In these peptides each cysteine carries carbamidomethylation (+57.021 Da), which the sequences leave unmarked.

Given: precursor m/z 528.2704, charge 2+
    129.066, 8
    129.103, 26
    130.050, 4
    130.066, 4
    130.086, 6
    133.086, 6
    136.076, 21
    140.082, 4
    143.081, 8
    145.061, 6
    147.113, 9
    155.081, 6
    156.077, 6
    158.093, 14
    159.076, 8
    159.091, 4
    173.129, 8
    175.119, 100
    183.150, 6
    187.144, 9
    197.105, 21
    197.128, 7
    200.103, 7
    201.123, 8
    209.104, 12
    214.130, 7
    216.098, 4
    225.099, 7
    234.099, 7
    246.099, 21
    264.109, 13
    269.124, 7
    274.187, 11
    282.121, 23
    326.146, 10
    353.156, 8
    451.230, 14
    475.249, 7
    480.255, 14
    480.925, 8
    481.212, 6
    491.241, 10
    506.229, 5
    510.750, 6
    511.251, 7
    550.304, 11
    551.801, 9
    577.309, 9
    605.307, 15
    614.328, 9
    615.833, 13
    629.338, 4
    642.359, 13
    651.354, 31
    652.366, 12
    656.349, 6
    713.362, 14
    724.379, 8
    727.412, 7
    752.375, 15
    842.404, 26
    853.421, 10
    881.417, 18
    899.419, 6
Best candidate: GRQ(deam)YVFER, probability 0.99
Formula: C47H70N14O14 | Theoretical neutral mass: 1054.5196 Da | Bonds covered: 6 of 7 | Protein match: Beta-crystallin B3 (CRYBB3, P26998) | Protein positions: 168-175 | Taxon: Homo sapiens | Neutral mass: 1054.526 Da
Peak annotations: 136.076 imm Y, 158.093 y1-NH3, 175.119 y1, 197.105 b2-NH3, 214.130 b2, 326.146 b3-NH3, 451.230 y3, 491.241 y7-NH3^2, 506.229 b4, 550.304 y4, 577.309 a5, 605.307 b5, 713.362 y5, 724.379 a6, 752.375 b6, 842.404 y6, 853.421 a7, 881.417 b7

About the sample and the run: Sample origin: Homo sapiens. Experimental condition: material: lens fiber cells; extract: urea-insoluble fraction; lens region: inner nucleus. Digestion of the proteins employed trypsin. Mass spectrometer: Q Exactive. Fragmentation method: HCD.